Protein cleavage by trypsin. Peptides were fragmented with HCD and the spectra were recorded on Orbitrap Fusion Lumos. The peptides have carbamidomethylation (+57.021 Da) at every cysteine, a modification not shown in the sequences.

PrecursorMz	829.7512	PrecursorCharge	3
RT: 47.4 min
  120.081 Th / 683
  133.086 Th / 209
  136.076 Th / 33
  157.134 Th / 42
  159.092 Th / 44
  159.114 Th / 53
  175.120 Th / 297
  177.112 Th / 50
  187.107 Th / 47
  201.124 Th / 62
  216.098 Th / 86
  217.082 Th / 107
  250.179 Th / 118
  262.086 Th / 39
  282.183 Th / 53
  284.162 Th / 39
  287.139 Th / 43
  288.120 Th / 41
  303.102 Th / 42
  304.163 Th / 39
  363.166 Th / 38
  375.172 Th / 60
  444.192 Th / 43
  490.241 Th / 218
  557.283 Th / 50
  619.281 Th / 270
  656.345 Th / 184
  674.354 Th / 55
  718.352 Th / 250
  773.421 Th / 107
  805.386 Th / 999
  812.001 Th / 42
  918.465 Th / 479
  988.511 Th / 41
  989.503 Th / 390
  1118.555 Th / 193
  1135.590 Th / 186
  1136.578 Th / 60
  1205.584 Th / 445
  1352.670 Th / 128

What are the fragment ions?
{"805.386": "y6", "120.081": "Imm-F", "918.465": "y7", "1205.584": "y10", "989.503": "y8", "175.120": "y1", "619.281": "y4", "718.352": "y5", "490.241": "y3", "1118.555": "y9", "1135.590": "b10", "656.345": "b6-H2O", "1352.670": "y11", "217.082": "internal SE", "773.421": "b7", "216.098": "internal TN", "201.124": "internal SL", "375.172": "internal LTC", "674.354": "b6", "159.114": "a2", "282.183": "b3-H2O", "187.107": "b2", "159.092": "Imm-W", "287.139": "y2-NH3", "988.511": "b9", "288.120": "internal SEA", "304.163": "y2", "262.086": "internal TC", "363.166": "internal TNF"}

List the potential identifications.
VSLTCLVTNFFSEAISVEWER [secure]